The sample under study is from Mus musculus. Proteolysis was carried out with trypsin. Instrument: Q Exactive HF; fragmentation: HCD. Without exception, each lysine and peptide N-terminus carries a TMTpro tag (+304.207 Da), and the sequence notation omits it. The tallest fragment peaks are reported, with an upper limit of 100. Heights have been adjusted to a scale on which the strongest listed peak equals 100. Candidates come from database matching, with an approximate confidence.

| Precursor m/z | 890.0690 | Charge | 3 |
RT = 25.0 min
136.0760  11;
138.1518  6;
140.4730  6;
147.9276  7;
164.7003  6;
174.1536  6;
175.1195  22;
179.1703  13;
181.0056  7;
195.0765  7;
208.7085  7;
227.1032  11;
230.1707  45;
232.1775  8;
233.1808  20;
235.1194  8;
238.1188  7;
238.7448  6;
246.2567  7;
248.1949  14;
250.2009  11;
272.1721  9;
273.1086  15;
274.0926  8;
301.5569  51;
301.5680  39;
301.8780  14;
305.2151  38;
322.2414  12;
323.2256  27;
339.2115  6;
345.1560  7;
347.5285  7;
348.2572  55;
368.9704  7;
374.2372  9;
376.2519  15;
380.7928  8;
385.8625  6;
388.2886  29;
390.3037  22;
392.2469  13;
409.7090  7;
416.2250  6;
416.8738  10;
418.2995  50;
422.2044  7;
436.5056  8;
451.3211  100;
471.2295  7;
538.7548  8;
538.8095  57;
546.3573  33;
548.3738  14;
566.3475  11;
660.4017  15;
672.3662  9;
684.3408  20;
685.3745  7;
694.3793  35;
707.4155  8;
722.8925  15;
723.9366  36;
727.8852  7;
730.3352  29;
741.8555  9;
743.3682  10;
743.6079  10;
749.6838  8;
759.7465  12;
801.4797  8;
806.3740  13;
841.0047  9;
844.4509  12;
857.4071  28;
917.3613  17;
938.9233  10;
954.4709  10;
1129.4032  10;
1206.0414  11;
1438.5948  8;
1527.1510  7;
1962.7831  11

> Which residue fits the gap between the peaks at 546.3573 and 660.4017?
The gap is 114.0444, which matches asparagine (N), residue mass 114.0429.

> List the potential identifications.
#1 LQNS(ph)DDEDREQGSDEDK | 99%

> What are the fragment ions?
y1: 451.3211
b1: 418.2995
intact tag: 305.2151
b2: 546.3573
prec-H3PO4³⁺: 857.4071
a1: 390.3037
y9²⁺: 684.3408
b3: 660.4017
y11²⁺: 806.3740
b5-H3PO4: 844.4509
y2: 566.3475
y6: 954.4709
y10²⁺: 741.8555
int(REQG): 471.2295

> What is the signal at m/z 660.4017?
m/z 660.4017 is labelled b3, which refers to the first 3 residues (LQN), charge 1+.

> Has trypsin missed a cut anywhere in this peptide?
After R9; 1 in total.

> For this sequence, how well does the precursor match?
Calculation gives m/z 890.0671, hence an error of +2.2 ppm.

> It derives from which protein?
RNA polymerase-associated protein LEO1 (Leo1, Q5XJE5), residues 159 to 175.